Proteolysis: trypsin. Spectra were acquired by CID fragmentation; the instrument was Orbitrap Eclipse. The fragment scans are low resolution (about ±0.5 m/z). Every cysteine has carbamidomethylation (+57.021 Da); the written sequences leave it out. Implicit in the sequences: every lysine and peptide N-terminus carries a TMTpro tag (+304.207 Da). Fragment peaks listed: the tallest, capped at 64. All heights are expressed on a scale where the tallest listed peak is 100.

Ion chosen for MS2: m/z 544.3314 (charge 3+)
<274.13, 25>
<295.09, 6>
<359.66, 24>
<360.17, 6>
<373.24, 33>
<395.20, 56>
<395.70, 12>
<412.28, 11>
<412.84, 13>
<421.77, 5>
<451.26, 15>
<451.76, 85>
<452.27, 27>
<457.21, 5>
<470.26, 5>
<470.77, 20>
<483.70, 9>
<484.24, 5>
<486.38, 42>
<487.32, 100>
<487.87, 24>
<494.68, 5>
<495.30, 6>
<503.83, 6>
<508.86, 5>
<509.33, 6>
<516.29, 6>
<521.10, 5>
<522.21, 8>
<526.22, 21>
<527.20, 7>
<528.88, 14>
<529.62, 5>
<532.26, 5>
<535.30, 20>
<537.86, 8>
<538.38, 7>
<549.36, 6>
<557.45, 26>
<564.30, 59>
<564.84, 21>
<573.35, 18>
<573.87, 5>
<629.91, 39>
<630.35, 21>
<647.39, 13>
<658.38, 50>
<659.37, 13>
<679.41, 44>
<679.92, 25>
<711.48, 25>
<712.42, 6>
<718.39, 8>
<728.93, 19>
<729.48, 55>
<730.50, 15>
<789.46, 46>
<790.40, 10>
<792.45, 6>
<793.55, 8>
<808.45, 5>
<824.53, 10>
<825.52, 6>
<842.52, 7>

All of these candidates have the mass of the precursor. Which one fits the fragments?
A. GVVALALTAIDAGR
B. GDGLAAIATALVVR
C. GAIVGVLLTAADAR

It is B, GDGLAAIATALVVR. Matches among the b and y ions: 0 for A, 13 for B and 1 for C.

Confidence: very high
Fragment assignments:
274.13  y2
373.24  y3
486.38  y4
557.45  y5
658.38  y6
729.48  y7
842.52  y8
421.77  y8++
457.21  y9++
549.36  y11++
647.39  b4
718.39  b5
789.46  b6
451.76  b7++
487.32  b8++
537.86  b9++
573.35  b10++
629.91  b11++
679.41  b12++
728.93  b13++
711.48  y7-H2O
824.53  y8-H2O
516.29  b3-H2O
528.88  b9-H2O++
564.30  b10-H2O++
659.37  y6 isotope
730.50  y7 isotope
790.40  b6 isotope